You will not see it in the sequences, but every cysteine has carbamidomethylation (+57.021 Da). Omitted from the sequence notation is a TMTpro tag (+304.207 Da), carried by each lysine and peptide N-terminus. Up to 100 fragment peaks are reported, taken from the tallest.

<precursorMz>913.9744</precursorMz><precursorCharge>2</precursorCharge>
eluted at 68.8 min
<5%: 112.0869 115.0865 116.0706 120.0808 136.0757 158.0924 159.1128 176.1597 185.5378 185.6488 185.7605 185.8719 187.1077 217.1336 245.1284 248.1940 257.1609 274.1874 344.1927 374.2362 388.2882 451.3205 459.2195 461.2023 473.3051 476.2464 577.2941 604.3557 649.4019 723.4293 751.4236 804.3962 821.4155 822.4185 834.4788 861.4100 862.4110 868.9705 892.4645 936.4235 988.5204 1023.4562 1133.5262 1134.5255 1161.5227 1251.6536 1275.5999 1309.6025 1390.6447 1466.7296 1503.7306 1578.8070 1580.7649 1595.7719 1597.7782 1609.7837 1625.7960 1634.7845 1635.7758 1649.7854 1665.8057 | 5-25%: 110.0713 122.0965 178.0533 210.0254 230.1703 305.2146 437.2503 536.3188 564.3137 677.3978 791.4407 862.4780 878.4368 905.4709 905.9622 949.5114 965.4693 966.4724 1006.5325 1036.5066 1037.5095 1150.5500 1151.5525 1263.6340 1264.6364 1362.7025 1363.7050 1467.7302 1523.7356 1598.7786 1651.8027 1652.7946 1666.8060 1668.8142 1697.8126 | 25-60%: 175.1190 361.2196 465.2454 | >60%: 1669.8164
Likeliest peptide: CVINASGPFTDSVR
Confidence: near certain
Modified residues: only the fixed ones | Formula: C72[13C]7H128N20[15N]2O25S | Calculated monoisotopic mass: 1825.9317 Da | Precursor error: +1.4 ppm | Bonds covered: 12 of 13 | From protein: Glycerol-3-phosphate dehydrogenase, mitochondrial (Gpd2, Q64521) | Location: 285-298 | Organism: Mus musculus | Measured neutral mass: 1825.934 Da | Stretches of unproven order: P8-F9
Matched peaks: 112.0869: Imm-R-NH3 | 120.0808: Imm-F | 158.0924: y1-NH3+ | 159.1128: internal-SV-CO | 175.1190: y1+ | 187.1077: internal-SV | 217.1336: internal-PF-CO | 245.1284: internal-PF | 257.1609: y2-NH3+ | 274.1874: y2+ | 305.2146: tag ion | 344.1927: y3-NH3+ | 361.2196: y3+ | 437.2503: a1+ | 459.2195: y4-NH3+ | 461.2023: internal-PFTD | 465.2454: b1+ | 476.2464: y4+ | 536.3188: a2+ | 564.3137: b2+ | 577.2941: y5+ | 649.4019: a3+ | 677.3978: b3+ | 791.4407: b4+ | 804.3962: y7-NH3+ | 821.4155: y7+ | 822.4185: y7+ isotope | 834.4788: a5+ | 861.4100: y8-NH3+ | 862.4110: y8-NH3+ isotope | 862.4780: b5+ | 878.4368: y8+ | 949.5114: b6+ | 965.4693: y9+ | 966.4724: y9+ isotope | 988.5204: b7-H2O+ | 1006.5325: b7+ | 1036.5066: y10+ | 1133.5262: y11-NH3+ | 1134.5255: y11-NH3+ isotope | 1150.5500: y11+ | 1263.6340: y12+ | 1362.7025: y13+ | 1466.7296: b11+

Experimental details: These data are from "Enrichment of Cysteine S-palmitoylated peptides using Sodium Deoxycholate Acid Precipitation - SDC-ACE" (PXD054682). The study covers Acyrthosiphon pisum and Mus musculus. The proteins underwent trypsin digestion. Dissociation method: HCD.